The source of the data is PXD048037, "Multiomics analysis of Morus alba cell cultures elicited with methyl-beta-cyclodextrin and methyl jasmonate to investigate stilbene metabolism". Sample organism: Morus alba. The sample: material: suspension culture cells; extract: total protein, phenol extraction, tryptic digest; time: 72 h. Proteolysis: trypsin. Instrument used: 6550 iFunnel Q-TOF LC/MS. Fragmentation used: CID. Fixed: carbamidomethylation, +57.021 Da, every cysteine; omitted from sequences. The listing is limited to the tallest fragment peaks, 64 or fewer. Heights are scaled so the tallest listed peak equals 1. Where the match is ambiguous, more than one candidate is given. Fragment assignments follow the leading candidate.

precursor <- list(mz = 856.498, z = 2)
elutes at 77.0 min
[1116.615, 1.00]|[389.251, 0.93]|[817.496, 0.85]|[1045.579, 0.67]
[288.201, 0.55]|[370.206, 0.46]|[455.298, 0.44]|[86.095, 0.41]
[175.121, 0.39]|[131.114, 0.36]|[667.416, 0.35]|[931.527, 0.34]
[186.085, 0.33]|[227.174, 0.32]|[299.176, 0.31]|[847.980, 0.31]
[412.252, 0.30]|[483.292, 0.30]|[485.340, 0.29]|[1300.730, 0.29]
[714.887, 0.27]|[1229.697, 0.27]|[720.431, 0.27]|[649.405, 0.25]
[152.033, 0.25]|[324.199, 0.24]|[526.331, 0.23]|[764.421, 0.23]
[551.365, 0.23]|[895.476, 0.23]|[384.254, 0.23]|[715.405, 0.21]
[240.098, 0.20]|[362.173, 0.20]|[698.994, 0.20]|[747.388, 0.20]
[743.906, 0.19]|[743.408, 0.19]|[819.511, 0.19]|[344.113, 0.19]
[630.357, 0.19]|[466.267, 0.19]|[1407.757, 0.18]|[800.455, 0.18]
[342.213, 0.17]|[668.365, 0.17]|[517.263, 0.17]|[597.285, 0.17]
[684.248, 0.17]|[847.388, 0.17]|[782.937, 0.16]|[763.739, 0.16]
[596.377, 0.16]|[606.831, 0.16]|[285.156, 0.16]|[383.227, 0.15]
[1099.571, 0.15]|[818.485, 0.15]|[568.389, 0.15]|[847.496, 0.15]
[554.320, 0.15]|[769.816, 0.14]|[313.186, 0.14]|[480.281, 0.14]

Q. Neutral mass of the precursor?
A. Take the m/z, subtract 1.00728, multiply what remains by 2, and you get 1710.981 Da.

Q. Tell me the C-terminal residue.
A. It is arginine (R).

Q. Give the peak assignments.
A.
- y1, 175.12
- y2, 288.20
- y3, 389.25
- y5, 649.41
- y6, 720.43
- y7, 817.50
- y8, 931.53
- y8(2+), 466.27
- y9, 1045.58
- y10, 1116.62
- y11, 1229.70
- y12, 1300.73
- y13(2+), 714.89
- y14(2+), 743.41
- b2, 227.17
- b4, 412.25
- b5, 483.29
- b6, 596.38
- b7, 667.42
- y7-NH3, 800.46
- y10-NH3, 1099.57
- y11-NH3(2+), 606.83
- b8-NH3, 764.42
- b14-NH3, 1407.76
- a5, 455.30
- prec-H2O(2+), 847.50
- prec-NH3(2+), 847.98
- int GQ, 186.09
- int QAI, 313.19
- int IGQA, 370.21
- imm(L/I), 86.10
- y14(2+) isotope, 743.91

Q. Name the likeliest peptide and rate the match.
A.
  LIGQAIANNPAFITLR - high, 99%

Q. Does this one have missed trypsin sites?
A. Missed sites: 0.

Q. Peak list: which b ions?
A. b2, b4, b5, b6 and b7.

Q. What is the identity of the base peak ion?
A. Peak m/z 1116.615 -> y10: the last 10 residues (ANNPAFITLR), charge 1+.